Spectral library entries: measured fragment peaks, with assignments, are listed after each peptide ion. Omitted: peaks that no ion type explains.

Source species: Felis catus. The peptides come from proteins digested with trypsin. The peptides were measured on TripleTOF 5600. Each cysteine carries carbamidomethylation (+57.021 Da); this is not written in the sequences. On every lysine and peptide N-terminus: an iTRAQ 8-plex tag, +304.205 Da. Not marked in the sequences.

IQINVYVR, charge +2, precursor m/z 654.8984
136.077 8 Imm-Y
158.091 6 y1-NH3
175.119 31 y1
390.300 8 a1
418.293 31 b1
420.231 11 y3-NH3
546.345 17 b2
650.364 11 y5
763.453 11 y6
773.487 7 b4
872.535 8 b5
874.480 7 y7-NH3
891.510 35 y7
1308.792 100 precursor
Match confidence: 99%

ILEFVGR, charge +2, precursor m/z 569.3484
158.094 5 y1-NH3
175.120 18 y1
215.117 7 y2-NH3
232.141 6 y2
305.214 11 intact tag
314.180 4 y3-NH3
331.210 5 y3
390.297 5 a1
418.294 38 b1
461.255 5 y4-NH3
478.273 12 y4
531.380 9 b2
607.328 11 y5
660.432 8 b3
720.395 22 y6
807.490 7 b4
1137.690 100 precursor
Match confidence: 99%

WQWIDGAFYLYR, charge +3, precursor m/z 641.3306
136.076 46 Imm-Y
159.092 100 Imm-W
175.120 43 y1
305.208 17 intact tag
321.157 19 y2-NH3
338.177 11 y2
434.239 11 y3-NH3
451.272 10 y3
463.289 21 a1
491.286 42 b1
591.352 11 a2
614.318 11 y4
619.342 87 b2
761.393 8 y5
805.416 13 b3
889.443 34 y7
986.486 8 y8-H2O
1004.472 26 y8
1073.515 10 b6-NH3
1117.565 8 y9
Match confidence: 99%

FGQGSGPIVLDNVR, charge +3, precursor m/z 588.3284
127.086 11 internal-GP-CO
155.081 20 internal-GP
158.093 7 y1-NH3
175.118 30 y1
183.149 56 internal-PI-CO
185.165 10 internal-IV-CO
186.123 9 internal-NV-CO
211.143 17 internal-PI
213.159 7 internal-IV
214.118 5 internal-NV
229.117 5 internal-LD
230.077 11 internal-DN
257.160 8 y2-NH3
268.164 7 internal-GPI
274.187 7 y2
305.209 5 intact tag
310.212 6 internal-PIV
329.145 4 internal-DNV
343.161 12 internal-LDN
371.203 13 y3-NH3
388.229 77 y3
424.282 20 a1
442.229 9 internal-VLDN
452.276 85 b1
486.228 7 y4-NH3
503.255 42 y4
509.297 39 b2
599.314 5 y5-NH3
609.361 9 a3
616.338 84 y5
637.356 31 b3
694.378 7 b4
715.405 100 y6
753.414 9 a5
763.402 14 b5-H2O
781.411 14 b5
810.435 5 a6
820.421 33 b6-H2O
828.493 31 y7
838.430 61 b6
925.546 31 y8
982.575 14 y9
1020.576 5 a8
1048.569 7 b8
Match confidence: 99%

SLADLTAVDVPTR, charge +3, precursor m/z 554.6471
143.118 8 internal-AV-CO
158.092 4 y1-NH3
171.113 8 internal-AV
173.094 7 internal-TA
175.120 21 y1
187.072 3 internal-AD
187.109 5 internal-VD-CO
197.129 6 internal-VP
199.109 7 internal-PT
215.103 5 internal-VD
259.143 9 y2-NH3
276.166 4 y2
286.141 8 internal-AVD
300.154 3 internal-LAD
305.210 5 intact tag
356.194 34 y3-NH3
373.221 29 y3
387.190 5 internal-TAVD
392.243 32 b1
455.262 6 y4-NH3
472.288 95 y4
477.331 8 a2
487.316 12 b2-H2O
505.326 30 b2
548.369 4 a3
570.291 3 y5-NH3
576.364 27 b3
587.315 37 y5
673.377 3 b4-H2O
686.383 25 y6
691.390 100 b4
757.423 24 y7
804.476 13 b5
858.475 13 y8
887.516 4 b6-H2O
976.555 3 b7
Match confidence: 99%